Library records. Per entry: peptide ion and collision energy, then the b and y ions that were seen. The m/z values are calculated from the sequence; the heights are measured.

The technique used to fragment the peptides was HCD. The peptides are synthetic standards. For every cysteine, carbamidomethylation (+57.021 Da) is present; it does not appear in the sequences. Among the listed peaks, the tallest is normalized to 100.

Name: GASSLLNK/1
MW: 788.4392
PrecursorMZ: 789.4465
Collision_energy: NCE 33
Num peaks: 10
129.066 8 b2
147.113 27 y1
216.098 11 b3
261.156 96 y2
303.130 39 b4
374.240 100 y3
416.214 60 b5
487.324 11 y4
574.356 9 y5
643.341 8 b7

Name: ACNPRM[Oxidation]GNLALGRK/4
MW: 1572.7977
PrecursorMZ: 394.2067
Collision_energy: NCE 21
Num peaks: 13
232.075 23 b2
237.163 6 y4++
272.682 6 y5++
360.235 16 y3
377.885 4 y10+++
410.236 41 y11+++
448.251 100 y12+++
459.189 15 b8++
473.319 47 y4
501.594 76 y13+++
515.732 23 b9++
544.357 17 y5
614.851 16 y11++

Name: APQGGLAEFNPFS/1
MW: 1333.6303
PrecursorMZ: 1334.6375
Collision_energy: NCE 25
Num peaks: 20
297.156 2 b3
350.171 14 y3
354.177 2 b4
411.199 3 b5
464.214 8 y4
524.283 27 b6
595.320 29 b7
611.282 3 y5
724.362 44 b8
740.325 2 y6
811.362 9 y7
871.431 48 b9
924.446 2 y8
981.468 3 y9
985.474 100 b10
1038.489 9 y10
1082.526 5 b11
1166.548 7 y11
1229.595 18 b12
1263.600 6 y12

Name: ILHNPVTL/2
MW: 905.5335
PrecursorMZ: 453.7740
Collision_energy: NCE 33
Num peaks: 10
132.102 54 y1
227.175 7 b2
233.150 94 y2
239.642 6 b4++
288.169 8 b5++
364.234 53 b3
388.227 6 b7++
478.277 100 b4
575.330 32 b5
674.398 30 b6

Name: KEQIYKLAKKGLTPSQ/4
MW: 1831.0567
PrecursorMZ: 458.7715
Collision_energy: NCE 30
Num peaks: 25
147.076 100 y1
234.108 17 y2
258.145 6 b2
331.161 8 y3
386.203 8 b3
410.924 4 b10+++
429.756 3 y8++
432.209 1 y4
452.269 14 b7++
465.274 3 y9++
467.626 4 b12+++
487.787 6 b8++
499.287 18 b4
501.308 72 b13+++
521.816 1 y10++
533.659 31 b14+++
551.835 6 b9++
562.670 75 b15+++
662.351 18 b5
700.935 7 b12++
730.409 8 y7
751.459 35 b13++
790.446 11 b6
903.530 3 b7
974.567 3 b8

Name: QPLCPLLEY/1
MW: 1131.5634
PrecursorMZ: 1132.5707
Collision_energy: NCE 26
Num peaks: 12
226.119 2 b2
339.203 20 b3
424.208 5 y3
499.233 39 b4
596.286 4 b5
634.345 100 y5
709.370 17 b6
794.375 32 y6
822.454 35 b7
907.459 4 y7
951.497 32 b8
1004.512 7 y8

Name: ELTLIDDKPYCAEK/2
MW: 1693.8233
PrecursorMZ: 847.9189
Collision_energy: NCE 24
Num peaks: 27
147.113 14 y1
243.134 17 b2
276.155 12 y2
344.182 39 b3
347.193 8 y3
457.266 37 b4
507.223 7 y4
563.248 5 y9++
570.350 19 b5
619.790 18 y10++
670.286 4 y5
676.332 34 y11++
685.377 10 b6
726.856 88 y12++
767.339 56 y6
783.398 15 y13++
800.404 11 b7
895.434 37 y7
928.499 4 b8
1010.461 31 y8
1125.488 100 y9
1188.615 4 b10
1238.572 73 y10
1351.656 20 y11
1419.682 4 b12
1452.704 13 y12
1548.725 12 b13

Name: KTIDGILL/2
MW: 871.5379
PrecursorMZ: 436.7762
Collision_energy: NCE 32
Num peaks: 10
132.102 80 y1
230.150 4 b2
245.186 36 y2
258.145 2 b5++
343.234 6 b3
371.229 8 b7++
458.261 14 b4
515.282 27 b5
628.366 100 b6
741.451 17 b7

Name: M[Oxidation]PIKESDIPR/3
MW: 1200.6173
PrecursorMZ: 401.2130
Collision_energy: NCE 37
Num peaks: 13
136.589 4 y2++
175.119 59 y1
193.132 1 y3++
245.095 1 b2
272.172 100 y2
358.180 2 b3
385.256 43 y3
422.730 4 y7++
500.283 13 y4
587.315 18 y5
716.357 15 y6
844.452 9 y7
957.536 2 y8

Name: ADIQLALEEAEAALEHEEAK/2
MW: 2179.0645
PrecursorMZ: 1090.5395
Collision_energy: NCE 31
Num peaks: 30
147.113 12 y1
187.071 10 b2
218.150 20 y2
300.155 73 b3
347.193 9 y3
428.214 99 b4
476.235 28 y4
541.298 91 b5
612.335 93 b6
613.294 100 y5
725.419 27 b7
742.337 61 y6
784.876 5 y14++
820.394 4 y15++
854.462 17 b8
855.421 48 y7
876.936 7 y16++
926.458 53 y8
940.965 3 y17++
983.504 12 b9
997.495 67 y9
1054.542 6 b10
1126.537 48 y10
1183.584 4 b11
1197.575 77 y11
1326.617 76 y12
1455.660 87 y13
1568.744 75 y14
1639.781 87 y15
1752.865 25 y16

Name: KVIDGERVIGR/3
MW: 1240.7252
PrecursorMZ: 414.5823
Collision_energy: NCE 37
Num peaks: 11
175.119 16 y1
228.171 1 b2
232.140 6 y2
300.701 11 y5++
345.224 8 y3
393.733 100 y7++
444.293 11 y4
451.246 14 y8++
507.788 49 y9++
557.322 52 y10++
642.346 2 b6

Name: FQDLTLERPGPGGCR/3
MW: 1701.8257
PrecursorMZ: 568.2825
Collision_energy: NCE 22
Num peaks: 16
276.134 25 b2
350.663 1 y7++
391.161 10 b3
392.171 2 y3
428.714 3 y8++
493.235 7 y9++
502.264 2 b8++
504.245 4 b4
549.777 14 y10++
550.790 4 b9++
600.301 33 y11++
605.293 1 b5
656.843 18 y12++
700.320 3 y7
714.357 100 y13++
778.386 6 y14++

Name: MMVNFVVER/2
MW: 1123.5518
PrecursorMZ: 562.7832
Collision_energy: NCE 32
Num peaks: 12
175.119 17 y1
263.088 65 b2
304.162 8 y2
362.157 9 b3
403.230 40 y3
476.200 4 b4
502.298 33 y4
623.268 3 b5
649.367 39 y5
763.410 83 y6
862.478 100 y7
993.519 25 y8